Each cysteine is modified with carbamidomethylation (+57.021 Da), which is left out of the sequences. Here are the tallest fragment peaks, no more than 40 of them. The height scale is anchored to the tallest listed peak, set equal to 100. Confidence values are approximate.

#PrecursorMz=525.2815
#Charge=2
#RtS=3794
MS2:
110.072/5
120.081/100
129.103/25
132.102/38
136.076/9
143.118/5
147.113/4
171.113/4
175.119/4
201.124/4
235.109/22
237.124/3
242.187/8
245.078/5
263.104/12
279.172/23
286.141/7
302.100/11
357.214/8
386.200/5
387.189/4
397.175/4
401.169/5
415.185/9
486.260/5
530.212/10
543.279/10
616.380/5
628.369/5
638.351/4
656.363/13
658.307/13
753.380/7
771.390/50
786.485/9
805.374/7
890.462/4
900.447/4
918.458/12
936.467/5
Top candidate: LKDEGLDFL
Probability correct: 0.99
Modifications: none
Formula: C48H76N10O16
Precursor mass error: +4.2 ppm
Bond coverage: 8 of 8
From protein: Complement factor B (CFB, A0A6J2DV32)
Position in protein: 760-768
Taxon: Zalophus californianus
Order taken from the database: none
Peak assignments: 120.081: imm(F) | 132.102: y1 | 143.118: internal GL-CO | 171.113: internal GL | 235.109: internal DF-CO | 242.187: b2 | 245.078: internal DE | 263.104: internal DF | 279.172: y2 | 286.141: internal GLD | 302.100: internal DEG | 357.214: b3 | 386.200: b7 2+ | 415.185: internal DEGL | 486.260: b4 | 543.279: b5 | 628.369: a6 | 638.351: b6-H2O | 656.363: b6 | 753.380: b7-H2O | 771.390: b7 | 890.462: a8 | 900.447: b8-H2O | 918.458: b8 | 936.467: y8

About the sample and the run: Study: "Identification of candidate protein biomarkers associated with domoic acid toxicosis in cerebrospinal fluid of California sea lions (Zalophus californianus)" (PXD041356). Sample organism: Zalophus californianus. Sample conditions: material: cerebrospinal fluid; setting: stranded animals in rehabilitation, collected post-mortem. Proteolysis was carried out with trypsin. Instrument used: Orbitrap Fusion Lumos.